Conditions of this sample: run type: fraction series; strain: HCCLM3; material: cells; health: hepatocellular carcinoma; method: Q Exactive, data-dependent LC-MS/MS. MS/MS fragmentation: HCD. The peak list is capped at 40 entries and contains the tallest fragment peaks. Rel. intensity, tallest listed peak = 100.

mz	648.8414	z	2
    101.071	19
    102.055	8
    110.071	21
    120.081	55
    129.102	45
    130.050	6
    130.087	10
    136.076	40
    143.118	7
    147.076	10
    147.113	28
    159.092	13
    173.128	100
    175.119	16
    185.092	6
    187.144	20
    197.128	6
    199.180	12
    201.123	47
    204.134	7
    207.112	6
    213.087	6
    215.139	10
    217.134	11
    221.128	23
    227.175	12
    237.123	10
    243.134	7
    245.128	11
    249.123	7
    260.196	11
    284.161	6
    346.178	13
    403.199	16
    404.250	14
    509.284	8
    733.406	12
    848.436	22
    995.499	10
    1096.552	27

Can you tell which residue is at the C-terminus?
Lysine (K)

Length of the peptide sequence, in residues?
The peptide has 12 residues.

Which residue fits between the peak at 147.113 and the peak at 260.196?
Measured gap 113.083 versus residue mass 113.084: a match to leucine or isoleucine (L/I).

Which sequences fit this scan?
TVTFDSLESGIK - strong

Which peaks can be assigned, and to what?
imm. E at 102.055, imm. F at 120.081, y1-18 at 129.102, y1-17 at 130.087, y1 at 147.113, a2 at 173.128, b2 at 201.123, internal LE-28 at 215.139, internal TF-28 at 221.128, internal LE at 243.134, internal TF at 249.123, y2 at 260.196, b3-18 at 284.161, y4 at 404.250, y7 at 733.406, y8 at 848.436, y9 at 995.499, y10 at 1096.552